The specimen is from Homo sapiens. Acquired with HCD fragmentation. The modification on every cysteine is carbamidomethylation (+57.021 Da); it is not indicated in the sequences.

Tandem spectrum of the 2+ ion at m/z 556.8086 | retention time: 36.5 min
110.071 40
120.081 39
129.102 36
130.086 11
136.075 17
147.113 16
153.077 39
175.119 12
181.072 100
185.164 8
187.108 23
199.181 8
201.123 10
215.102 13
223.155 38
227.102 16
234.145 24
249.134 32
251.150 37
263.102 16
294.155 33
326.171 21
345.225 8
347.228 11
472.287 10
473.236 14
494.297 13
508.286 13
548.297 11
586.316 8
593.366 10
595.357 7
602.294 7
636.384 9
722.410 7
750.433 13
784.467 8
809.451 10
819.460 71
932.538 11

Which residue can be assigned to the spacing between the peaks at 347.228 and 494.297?
Subtraction gives 147.069, which matches the residue mass of phenylalanine (F) (147.068).

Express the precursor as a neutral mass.
M = (m/z − 1.00728) × 2 = 1111.603 Da.

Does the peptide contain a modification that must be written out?
Yes. Mods: carbamylation on the N-terminus.

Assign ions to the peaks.
* 147.113 = y1 +K
* 234.145 = y2 +S
* 347.228 = y3 +L
* 494.297 = y4 +F
* 593.366 = y5 +V
* 722.410 = y6 +E
* 819.460 = y7 +P
* 932.538 = y8 +L
* 181.072 = b1 +[Carbamyl]-H
* 294.155 = b2 +L
* 129.102 = y1-H2O
* 130.086 = y1-NH3
* 153.077 = a1
* 548.297 = prec-NH3^2+
* 201.123 = int LS
* 227.102 = int PE
* 326.171 = int PEV
* 473.236 = int PEVF
* 110.071 = immonium H
* 120.081 = immonium F

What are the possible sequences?
[Carbamyl]-HLPEVFLSK, probability 99%

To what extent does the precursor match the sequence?
The calculated m/z is 556.8086, so the error is 0.0 ppm.